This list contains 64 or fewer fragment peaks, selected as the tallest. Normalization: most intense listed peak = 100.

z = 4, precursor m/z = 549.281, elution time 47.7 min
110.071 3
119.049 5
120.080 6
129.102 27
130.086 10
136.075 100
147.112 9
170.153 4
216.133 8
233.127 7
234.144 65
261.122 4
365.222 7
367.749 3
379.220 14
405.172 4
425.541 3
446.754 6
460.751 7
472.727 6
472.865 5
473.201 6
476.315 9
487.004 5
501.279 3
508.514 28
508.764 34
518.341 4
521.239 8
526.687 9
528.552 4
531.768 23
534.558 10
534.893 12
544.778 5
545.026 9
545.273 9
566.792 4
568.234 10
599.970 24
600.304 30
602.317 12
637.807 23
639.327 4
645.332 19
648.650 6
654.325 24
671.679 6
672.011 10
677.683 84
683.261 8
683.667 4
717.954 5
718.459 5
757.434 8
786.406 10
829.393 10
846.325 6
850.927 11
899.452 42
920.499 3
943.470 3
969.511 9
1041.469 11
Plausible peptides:
1) YPEKRFVPDGNRISWDSK	good, 90%
Calculated mass: 2193.0967 Da | Cleavages seen: 7 of 17 | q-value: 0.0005 | Protein: Vascular endothelial growth factor receptor 2 (KDR, P35968) | Species: Homo sapiens
Assigned peaks: 147.112 (y1), 234.144 (y2), 531.768 (y9++), 637.807 (y11++), 425.541 (y11+++), 602.317 (y15+++), 645.332 (y16+++), 677.683 (y17+++), 508.514 (y17++++), 261.122 (b2), 920.499 (b7), 460.751 (b7++), 566.792 (b9++), 654.325 (b16+++), 129.102 (y1-H2O), 130.086 (y1-NH3), 216.133 (y2-H2O), 233.127 (a2), 544.778 (precursor-H2O++++), 545.026 (precursor-NH3++++), 757.434 (internal PEKRFV), 120.080 (imm F), 136.075 (imm Y), 508.764 (y17++++ isotope), 545.273 (precursor-NH3++++ isotope)

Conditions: The sample was sourced from Homo sapiens. No protease step here; the peptides were measured undigested. The instrument was LTQ Orbitrap, and the fragmentation method was HCD.